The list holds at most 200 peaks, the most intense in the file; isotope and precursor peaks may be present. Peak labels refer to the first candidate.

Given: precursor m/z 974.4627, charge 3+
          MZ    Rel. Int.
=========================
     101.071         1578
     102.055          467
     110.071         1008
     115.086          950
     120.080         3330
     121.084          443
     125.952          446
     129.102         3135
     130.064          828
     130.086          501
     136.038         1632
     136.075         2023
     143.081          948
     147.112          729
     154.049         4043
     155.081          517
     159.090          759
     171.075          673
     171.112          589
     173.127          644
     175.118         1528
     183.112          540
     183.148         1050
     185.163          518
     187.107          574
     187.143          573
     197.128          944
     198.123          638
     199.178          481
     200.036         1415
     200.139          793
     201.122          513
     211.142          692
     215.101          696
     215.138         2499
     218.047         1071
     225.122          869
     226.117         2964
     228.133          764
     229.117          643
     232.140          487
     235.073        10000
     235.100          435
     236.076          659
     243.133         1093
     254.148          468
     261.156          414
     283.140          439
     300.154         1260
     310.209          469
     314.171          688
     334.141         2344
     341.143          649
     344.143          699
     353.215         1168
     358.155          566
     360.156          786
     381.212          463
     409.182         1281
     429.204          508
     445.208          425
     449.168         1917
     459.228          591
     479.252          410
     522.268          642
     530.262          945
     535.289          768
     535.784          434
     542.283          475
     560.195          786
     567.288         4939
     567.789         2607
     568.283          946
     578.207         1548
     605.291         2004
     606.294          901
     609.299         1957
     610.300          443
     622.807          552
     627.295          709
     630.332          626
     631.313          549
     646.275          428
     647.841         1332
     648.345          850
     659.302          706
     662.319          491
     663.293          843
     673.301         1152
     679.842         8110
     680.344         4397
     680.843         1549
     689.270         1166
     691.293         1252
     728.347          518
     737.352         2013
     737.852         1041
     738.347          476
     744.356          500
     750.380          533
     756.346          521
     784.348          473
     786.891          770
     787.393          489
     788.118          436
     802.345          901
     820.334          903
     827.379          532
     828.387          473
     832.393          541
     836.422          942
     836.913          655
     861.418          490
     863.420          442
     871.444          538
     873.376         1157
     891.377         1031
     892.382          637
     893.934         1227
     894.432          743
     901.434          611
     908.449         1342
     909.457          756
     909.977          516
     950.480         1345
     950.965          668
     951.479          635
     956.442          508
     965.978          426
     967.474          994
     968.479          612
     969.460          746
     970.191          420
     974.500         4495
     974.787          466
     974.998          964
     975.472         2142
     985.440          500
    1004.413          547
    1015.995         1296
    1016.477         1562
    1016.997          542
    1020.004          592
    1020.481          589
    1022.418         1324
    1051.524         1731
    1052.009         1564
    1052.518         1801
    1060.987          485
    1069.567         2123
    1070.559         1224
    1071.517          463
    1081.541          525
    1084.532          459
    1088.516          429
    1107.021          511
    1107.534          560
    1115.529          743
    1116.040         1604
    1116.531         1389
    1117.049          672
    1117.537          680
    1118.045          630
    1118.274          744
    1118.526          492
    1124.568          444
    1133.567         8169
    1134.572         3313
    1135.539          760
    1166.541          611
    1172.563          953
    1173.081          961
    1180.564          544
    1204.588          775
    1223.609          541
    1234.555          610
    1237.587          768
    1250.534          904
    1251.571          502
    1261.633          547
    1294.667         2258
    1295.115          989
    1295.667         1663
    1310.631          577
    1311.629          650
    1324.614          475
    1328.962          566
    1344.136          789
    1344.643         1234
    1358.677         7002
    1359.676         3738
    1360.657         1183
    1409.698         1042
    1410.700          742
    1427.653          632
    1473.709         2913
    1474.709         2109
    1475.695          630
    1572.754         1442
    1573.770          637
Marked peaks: y1 (175.118), y3 (409.182), y4 (522.268), y5 (609.299), y7 (908.449), y9 (1133.567), y9 2+ (567.288), y10 (1261.633), y10 2+ (631.313), y11 (1358.677), y11 2+ (679.842), y12 (1473.709), y12 2+ (737.352), y13 (1572.754), y13 2+ (786.891), y14 2+ (836.422), y15 2+ (893.934), y16 2+ (950.480), y17 2+ (1015.995), y18 2+ (1051.524), y19 2+ (1116.040), y20 2+ (1172.563), y23 2+ (1344.136), b2 (235.073), b3 (334.141), b4 (449.168), b5 (578.207), b6 (691.293), b7 (820.334), b8 (891.377), b9 (1022.418), b11 (1250.534), y9-CH4SO (1069.567), y9-CH4SO 2+ (535.289), y10-NH3 2+ (622.807), y11-CH4SO 2+ (647.841), y12-CH4SO (1409.698), y12-H2O 2+ (728.347), y19-H2O 2+ (1107.021), b2-CH4SO (171.075), b5-H2O (560.195), b6-CH4SO (627.295), b8-CH4SO (827.379), b8-H2O (873.376), b9-H2O (1004.413), SL-CO internal (173.127), SL-H2O internal (183.112), VD-CO internal (187.107), PQ-CO internal (198.123), SL internal (201.122), VD internal (215.101), EL-CO internal (215.138), EL-H2O internal (225.122), PQ internal (226.117), LD internal (229.117), EL internal (243.133), PQG internal (283.140), LEA internal (314.171), DPQ internal (341.143), VDE internal (344.143), MLD internal (360.156), LEAM internal (445.208), MLDV internal (459.228), PQPQGK[GG] internal (750.380), imm. Q (101.071), imm. E (102.055), b2 iso1 (236.076), y9 2+ iso1 (567.789), y5 iso1 (610.300), y11-CH4SO 2+ iso1 (648.345), y11 2+ iso1 (680.344), y11 2+ iso2 (680.843), y12 2+ iso1 (737.852), y12 2+ iso2 (738.347), y13 2+ iso1 (787.393), b8-CH4SO iso1 (828.387), b8 iso1 (892.382), y15 2+ iso1 (894.432), y7 iso1 (909.457), y9 iso1 (1134.572), y23 2+ iso1 (1344.643), y11 iso1 (1359.676), y12-CH4SO iso1 (1410.700), y12 iso1 (1474.709), y13 iso1 (1573.770)
Interpretation: SM[Oxidation]VDELEAMLDVVDPQPQGK[GG]SLSM[Oxidation]R
How sure: 99%
PTMs: oxidation on M2, a diglycine remnant of ubiquitin on K20 and oxidation on M24
Formula: C120H201N33O45S3
Monoisotopic mass: 2920.3616 Da
Matched intensity: 57%
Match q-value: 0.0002
Neutral mass: 2920.366 Da
Order not fixed by the main ion series: S1-M2, P17-Q18, G19-K20, S23-M24

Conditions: The specimen is from Arabidopsis thaliana. Sample details: material: seedling; treatment: dexamethasone (DEX); dose: 10 uM; time: 6 h; medium: Murashige and Skoog medium; extract: ubiquitin remnant (K-ε-GG) peptide immunoprecipitation. Protease: trypsin. Acquired on Q Exactive Plus with HCD.